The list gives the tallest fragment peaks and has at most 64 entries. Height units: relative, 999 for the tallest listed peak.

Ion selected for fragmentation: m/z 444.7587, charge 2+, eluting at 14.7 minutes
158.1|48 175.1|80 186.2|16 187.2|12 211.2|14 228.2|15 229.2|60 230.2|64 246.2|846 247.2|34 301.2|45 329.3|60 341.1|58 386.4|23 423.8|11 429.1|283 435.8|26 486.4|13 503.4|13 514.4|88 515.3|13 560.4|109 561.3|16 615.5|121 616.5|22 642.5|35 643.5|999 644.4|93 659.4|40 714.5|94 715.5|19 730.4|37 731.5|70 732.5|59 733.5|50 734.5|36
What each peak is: 175.1 is y1, 228.2 is y2-H2O, 229.2 is y2-NH3, 246.2 is y2, 301.2 is a1, 329.3 is b1, 386.4 is b2, 514.4 is b4, 515.3 is b4+i, 560.4 is y6, 561.3 is y6+i, 615.5 is a5, 643.5 is b5, 644.4 is b5+i, 714.5 is b6, 715.5 is b6+i
Match: [TMT6plex]-VGGAEAR (95%)
Mods: a TMT 6/10/11-plex tag on the N-terminus
Molecular formula: C34[13C]4H66N11[15N]O12
Precursor error: +0.1 ppm
Explained intensity: 74%
Observed mass: 887.503 Da
Peptide ends: one end was not made by the enzyme

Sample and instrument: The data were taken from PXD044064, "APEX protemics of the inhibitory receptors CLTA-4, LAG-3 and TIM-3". Origin (species): Mus musculus. Conditions of this sample: strain: CL4 TCR transgenic BALB/c; material: CD8+ cytotoxic T cells; medium: IL-2 medium; extract: streptavidin pull-down of APEX2 biotinylated proteins. For digestion, trypsin was used. The spectra come from Orbitrap Fusion, and fragmentation was by CID. Fragment tolerance: 0.5 m/z.